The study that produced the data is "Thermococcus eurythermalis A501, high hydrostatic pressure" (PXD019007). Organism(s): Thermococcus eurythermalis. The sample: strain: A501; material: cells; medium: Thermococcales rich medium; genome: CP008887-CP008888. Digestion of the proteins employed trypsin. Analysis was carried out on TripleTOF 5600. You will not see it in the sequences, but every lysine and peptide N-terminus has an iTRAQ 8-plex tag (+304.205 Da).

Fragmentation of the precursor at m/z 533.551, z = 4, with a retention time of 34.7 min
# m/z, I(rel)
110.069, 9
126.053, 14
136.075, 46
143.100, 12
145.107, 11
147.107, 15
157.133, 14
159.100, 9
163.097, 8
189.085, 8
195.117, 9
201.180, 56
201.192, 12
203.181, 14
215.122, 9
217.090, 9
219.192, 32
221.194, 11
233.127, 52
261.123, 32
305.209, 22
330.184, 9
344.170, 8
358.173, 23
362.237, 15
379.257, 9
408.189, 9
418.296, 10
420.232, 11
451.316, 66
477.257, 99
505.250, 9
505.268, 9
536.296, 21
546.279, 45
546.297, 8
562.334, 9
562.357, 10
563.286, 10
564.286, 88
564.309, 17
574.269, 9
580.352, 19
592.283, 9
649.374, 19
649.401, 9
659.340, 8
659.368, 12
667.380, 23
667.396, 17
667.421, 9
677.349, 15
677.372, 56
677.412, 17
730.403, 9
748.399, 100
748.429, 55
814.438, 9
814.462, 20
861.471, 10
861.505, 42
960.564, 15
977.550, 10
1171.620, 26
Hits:
- GDSLAIVPPYFSEK (confidence 0.99)
Calculated monoisotopic mass: 2130.1822 Da; Intensity explained: 56%; Bonds covered: 11 of 13; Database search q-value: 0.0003; Organism: Thermococcus eurythermalis; Precursor neutral mass: 2130.175 Da
Matched peaks:
* 451.316 = y1 +K
* 580.352 = y2 +E
* 667.396 = y3 +S
* 814.462 = y4 +F
* 1171.620 = y7 +PPY
* 362.237 = b1 +G
* 477.257 = b2 +D
* 564.286 = b3 +S
* 677.372 = b4 +L
* 748.429 = b5 +A
* 861.505 = b6 +I
* 960.564 = b7 +V
* 562.357 = y2-H2O
* 649.374 = y3-H2O
* 546.279 = b3-H2O
* 659.368 = b4-H2O
* 730.403 = b5-H2O
* 536.296 = a3
* 233.127 = int. PY-CO
* 261.123 = int. PY
* 358.173 = int. PPY
* 408.189 = int. PYF
* 136.075 = imm. Y